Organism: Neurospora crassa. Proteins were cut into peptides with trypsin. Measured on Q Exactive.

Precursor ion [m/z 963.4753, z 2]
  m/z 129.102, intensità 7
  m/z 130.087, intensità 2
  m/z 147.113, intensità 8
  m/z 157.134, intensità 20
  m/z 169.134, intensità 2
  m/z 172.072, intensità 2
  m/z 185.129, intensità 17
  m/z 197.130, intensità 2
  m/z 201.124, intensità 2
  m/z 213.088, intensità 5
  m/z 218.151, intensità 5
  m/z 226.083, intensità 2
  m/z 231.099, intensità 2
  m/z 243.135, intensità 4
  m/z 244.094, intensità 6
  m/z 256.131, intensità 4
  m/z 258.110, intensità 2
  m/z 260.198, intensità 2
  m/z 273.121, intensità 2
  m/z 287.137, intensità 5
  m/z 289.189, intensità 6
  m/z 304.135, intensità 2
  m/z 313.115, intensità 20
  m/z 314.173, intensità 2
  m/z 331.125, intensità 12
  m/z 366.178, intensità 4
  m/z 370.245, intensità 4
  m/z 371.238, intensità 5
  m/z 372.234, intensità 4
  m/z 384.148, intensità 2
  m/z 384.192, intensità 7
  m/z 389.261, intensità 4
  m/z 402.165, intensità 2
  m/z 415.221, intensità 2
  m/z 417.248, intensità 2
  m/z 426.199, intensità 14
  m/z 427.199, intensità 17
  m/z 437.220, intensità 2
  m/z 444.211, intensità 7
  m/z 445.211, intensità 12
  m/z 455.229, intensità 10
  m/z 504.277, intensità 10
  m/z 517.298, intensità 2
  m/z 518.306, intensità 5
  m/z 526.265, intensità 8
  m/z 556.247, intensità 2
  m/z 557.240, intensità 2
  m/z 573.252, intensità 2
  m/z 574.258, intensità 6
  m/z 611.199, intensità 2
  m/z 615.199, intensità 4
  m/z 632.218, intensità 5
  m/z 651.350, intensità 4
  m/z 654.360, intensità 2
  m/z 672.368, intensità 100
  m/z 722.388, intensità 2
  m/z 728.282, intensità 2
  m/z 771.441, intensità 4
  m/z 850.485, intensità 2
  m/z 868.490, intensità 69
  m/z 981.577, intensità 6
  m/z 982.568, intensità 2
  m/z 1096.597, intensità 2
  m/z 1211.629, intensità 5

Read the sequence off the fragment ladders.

For the precursor at m/z 963.4753 in charge state 2+, the neutral mass is 1924.936 Da.

y ions in order from the C-terminus, measured from water plus a proton (19.018):
y1 147.113: +128.095 = K
y2 218.151: +71.038 = A
y3 289.189: +71.038 = A
y4 417.248: +128.059 = Q
y5 504.277: +87.029 = S
y7 672.368: +168.091 = a gap consistent with A + P
y8 771.441: +99.073 = V
y9 868.490: +97.049 = P
y10 981.577: +113.087 = L/I
y11 1096.597: +115.020 = D
y12 1211.629: +115.032 = D
Final y -> MH+: 714.31 = an open gap

b ions, from the N-terminus, starting at a proton (1.007):
b2 185.129: +184.122 = a gap consistent with A + L/I
b3 314.173: +129.044 = E
b4 415.221: +101.048 = T

The complement of y 1211.629 lies 300.10 from b 415.221: an open gap

Partial sequence: (184.122 Da)ET(300.10 Da)DDLPV(168.091 Da)SQAAK. Each L may be isoleucine.

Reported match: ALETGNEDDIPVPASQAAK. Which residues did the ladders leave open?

AL accounts for the 184.122 gap (calc. 184.121).
GNE accounts for the 300.10 gap (calc. 300.107).
PA accounts for the 168.091 gap (calc. 168.090).
The peptide's calculated mass is 1924.938 Da.

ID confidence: high
Annotated peaks: 129.10 y1-H2O+, 130.09 y1-NH3+, 147.11 y1+, 157.13 a2+, 169.13 internal PV-CO, 172.07 internal GN, 185.13 b2+, 197.13 internal PV, 201.12 y2-NH3+, 213.09 internal ET-H2O, 218.15 y2+, 226.08 internal NE-H2O, 231.10 internal ET, 243.14 internal LE, 244.09 internal NE, 256.13 internal PAS, 273.12 internal TGN, 287.14 internal ASQ, 289.19 y3+, 314.17 b3+, 384.19 internal PASQ, 402.17 internal ETGN, 415.22 b4+, 417.25 y4+, 455.23 internal PASQA, 504.28 y5+, 526.27 internal PASQAA, 654.36 y7-H2O+, 672.37 y7+, 771.44 y8+, 850.49 y9-H2O+, 868.49 y9+, 981.58 y10+, 1096.60 y11+, 1211.63 y12+